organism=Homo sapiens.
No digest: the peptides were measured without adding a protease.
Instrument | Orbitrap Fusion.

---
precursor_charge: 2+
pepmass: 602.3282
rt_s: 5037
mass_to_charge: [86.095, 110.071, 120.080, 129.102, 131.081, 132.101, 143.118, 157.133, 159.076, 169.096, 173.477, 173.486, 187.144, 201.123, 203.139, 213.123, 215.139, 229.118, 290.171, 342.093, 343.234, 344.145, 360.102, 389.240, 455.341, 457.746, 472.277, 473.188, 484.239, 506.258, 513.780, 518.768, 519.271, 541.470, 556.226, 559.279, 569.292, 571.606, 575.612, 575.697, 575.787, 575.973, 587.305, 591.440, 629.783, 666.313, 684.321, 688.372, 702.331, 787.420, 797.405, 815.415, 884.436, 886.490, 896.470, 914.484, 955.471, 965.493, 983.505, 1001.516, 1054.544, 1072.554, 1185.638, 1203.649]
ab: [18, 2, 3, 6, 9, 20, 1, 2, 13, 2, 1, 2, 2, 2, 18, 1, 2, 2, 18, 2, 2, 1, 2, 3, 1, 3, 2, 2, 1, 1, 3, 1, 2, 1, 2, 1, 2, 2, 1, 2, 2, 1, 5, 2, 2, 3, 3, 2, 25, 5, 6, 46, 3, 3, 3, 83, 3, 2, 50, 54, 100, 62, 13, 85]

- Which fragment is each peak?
    86.095 imm L/I
  131.081 int. SA-CO
  132.101 y1
  159.076 int. SA
  187.144 int. TI-CO
  201.123 int. DL-CO
  203.139 y2
  213.123 b2-NH3
  215.139 int. TI
  229.118 int. DL
  290.171 y3
  342.093 int. EDD-H2O
  343.234 b3
  344.145 int. DDL
  360.102 int. EDD
  389.240 y4
  457.746 b8 2+
  472.277 b4
  473.188 int. IEDD
  569.292 b5-H2O
  587.305 b5
  684.321 b6-H2O
  702.331 b6
  787.420 a7
  797.405 b7-H2O
  815.415 b7
  886.490 a8
  896.470 b8-H2O
  914.484 b8
  983.505 b9-H2O
  1001.516 b9
  1054.544 b10-H2O
  1072.554 b10
  1203.649 p

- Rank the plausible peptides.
  1. KTIEDDLVSAL [secure, 99%]

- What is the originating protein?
  Pseudouridylate synthase 1 homolog (PUS1, Q9Y606), residues 110 to 120.